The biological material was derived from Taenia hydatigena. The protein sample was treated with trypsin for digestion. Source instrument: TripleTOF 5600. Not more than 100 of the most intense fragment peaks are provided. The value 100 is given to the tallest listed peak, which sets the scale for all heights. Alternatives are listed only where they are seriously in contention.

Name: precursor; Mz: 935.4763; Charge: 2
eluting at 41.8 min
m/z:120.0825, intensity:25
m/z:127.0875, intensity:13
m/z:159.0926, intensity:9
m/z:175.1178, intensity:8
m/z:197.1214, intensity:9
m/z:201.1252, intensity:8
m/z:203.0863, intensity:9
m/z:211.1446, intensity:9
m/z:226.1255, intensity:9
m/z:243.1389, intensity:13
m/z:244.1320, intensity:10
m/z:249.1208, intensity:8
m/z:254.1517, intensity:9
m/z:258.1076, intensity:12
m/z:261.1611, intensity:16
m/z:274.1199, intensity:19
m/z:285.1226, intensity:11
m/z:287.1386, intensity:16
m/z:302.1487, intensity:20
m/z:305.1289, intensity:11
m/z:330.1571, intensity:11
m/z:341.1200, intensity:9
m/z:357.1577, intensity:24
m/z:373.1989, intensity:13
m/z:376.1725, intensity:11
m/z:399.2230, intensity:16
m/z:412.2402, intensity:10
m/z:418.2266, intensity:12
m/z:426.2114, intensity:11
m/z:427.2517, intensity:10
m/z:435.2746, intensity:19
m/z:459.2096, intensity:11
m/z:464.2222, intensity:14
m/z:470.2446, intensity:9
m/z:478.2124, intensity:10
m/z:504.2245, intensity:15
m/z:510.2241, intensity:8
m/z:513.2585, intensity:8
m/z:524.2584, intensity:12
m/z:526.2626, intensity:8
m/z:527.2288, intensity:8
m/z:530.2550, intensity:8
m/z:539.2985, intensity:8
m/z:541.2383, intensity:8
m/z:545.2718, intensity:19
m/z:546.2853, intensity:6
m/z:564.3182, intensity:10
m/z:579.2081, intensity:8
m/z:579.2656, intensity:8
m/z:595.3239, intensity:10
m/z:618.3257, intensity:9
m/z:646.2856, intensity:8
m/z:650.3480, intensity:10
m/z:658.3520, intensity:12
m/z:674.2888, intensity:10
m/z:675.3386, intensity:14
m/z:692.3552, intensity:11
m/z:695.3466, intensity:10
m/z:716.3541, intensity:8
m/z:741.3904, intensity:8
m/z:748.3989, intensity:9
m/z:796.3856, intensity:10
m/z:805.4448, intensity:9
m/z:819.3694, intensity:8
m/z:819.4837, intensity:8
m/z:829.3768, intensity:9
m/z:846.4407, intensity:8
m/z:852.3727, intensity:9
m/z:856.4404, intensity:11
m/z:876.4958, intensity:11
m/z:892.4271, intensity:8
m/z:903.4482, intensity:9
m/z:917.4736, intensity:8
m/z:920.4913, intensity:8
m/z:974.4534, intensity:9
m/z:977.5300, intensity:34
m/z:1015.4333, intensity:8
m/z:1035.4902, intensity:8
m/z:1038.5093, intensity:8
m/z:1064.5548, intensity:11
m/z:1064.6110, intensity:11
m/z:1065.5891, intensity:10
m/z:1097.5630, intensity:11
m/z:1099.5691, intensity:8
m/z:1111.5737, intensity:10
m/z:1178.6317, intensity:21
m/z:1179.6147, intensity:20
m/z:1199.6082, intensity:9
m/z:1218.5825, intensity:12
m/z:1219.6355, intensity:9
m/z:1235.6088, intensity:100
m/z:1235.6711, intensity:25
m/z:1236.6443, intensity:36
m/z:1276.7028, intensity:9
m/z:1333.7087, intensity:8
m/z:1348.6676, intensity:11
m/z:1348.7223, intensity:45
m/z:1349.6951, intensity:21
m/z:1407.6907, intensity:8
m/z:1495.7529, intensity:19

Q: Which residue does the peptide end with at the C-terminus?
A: R, that is, arginine.

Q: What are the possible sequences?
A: {"MAATFIGNSTAIQELFR": "99%"}

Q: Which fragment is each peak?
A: 175.12 y1 | 435.27 y3 | 564.32 y4 | 805.44 y6 | 876.50 y7 | 977.53 y8 | 1064.55 y9 | 1178.63 y10 | 618.33 y11(2+) | 1348.72 y12 | 748.40 y13(2+) | 203.09 b2 | 274.12 b3 | 692.36 b7 | 675.34 y5-17 | 357.16 b4-18 | 504.22 b5-18 | 120.08 F immonium